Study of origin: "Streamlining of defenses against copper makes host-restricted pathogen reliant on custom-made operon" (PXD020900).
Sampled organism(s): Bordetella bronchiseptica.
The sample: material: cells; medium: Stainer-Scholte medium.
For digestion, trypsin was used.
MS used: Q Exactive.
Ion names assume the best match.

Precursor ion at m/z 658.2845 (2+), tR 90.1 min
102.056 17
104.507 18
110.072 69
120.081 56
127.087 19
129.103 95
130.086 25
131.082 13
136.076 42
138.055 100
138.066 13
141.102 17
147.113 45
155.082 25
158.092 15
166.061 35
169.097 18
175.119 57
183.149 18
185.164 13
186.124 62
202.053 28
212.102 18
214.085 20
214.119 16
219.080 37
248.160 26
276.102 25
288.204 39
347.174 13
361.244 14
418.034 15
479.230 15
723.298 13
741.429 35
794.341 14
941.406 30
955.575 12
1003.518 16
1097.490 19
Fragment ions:
mz,ion
102.056,imm. E
120.081,imm. F
129.103,y1-H2O
130.086,y1-NH3
147.113,y1
155.082,b2-CH4SO
212.102,b3-CH4SO
219.080,b2
248.160,y2
276.102,b3
479.230,y4
723.298,y6
794.341,y7
941.406,y8
1097.490,y10
Top hit: AM(ox)GVFAEDC(cam)ATK
How sure: 99%
Mods: oxidation on M2 and carbamidomethylation on C9 | Chemical formula: C54H86N14O20S2 | Calculated mass: 1314.5584 Da | Matched intensity: 39% | Backbone bonds with an ion: 8 of 11 | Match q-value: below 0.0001 | Protein: Acetyl-CoA C-acyltransferase (L490_4778, A0ABR4RIR6) | Location: 158-169 | Taxon: Bordetella bronchiseptica | Residues whose order the peaks leave open: A1-M2, E7-D8, C9-A10